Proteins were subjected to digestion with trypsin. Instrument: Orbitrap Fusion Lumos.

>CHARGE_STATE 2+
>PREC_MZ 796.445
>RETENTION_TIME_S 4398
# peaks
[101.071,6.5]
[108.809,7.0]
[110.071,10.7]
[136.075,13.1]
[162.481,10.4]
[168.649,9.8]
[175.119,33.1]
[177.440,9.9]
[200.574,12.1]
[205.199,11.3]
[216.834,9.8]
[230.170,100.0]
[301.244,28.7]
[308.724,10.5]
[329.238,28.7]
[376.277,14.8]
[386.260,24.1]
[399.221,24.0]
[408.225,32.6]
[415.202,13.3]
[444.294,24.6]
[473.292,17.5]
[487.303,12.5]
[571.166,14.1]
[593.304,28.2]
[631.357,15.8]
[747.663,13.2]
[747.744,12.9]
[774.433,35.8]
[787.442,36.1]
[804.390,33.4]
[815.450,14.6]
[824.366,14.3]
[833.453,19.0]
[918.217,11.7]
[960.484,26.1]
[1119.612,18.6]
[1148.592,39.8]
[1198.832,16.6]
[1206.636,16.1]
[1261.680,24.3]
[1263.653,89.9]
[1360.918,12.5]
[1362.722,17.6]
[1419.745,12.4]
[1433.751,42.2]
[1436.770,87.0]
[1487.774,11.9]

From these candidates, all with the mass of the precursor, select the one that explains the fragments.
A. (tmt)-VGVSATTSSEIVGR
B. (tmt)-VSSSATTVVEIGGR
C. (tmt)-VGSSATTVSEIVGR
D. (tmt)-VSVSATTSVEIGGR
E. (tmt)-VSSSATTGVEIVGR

C fits best. Per candidate, the matched b and y ions number 8 for A, 3 for B, 12 for C, 3 for D and 6 for E.

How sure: very high
Assignments:
175.119 → y1
230.170 → cleaved tag
301.244 → a1
329.238 → b1
386.260 → b2
399.221 → int EIVG
444.294 → y4
473.292 → b3
631.357 → b5
787.442 → precursor-18(2+)
815.450 → b7-18
833.453 → b7
1119.612 → y11
1148.592 → b10
1206.636 → y12
1261.680 → b11
1263.653 → y13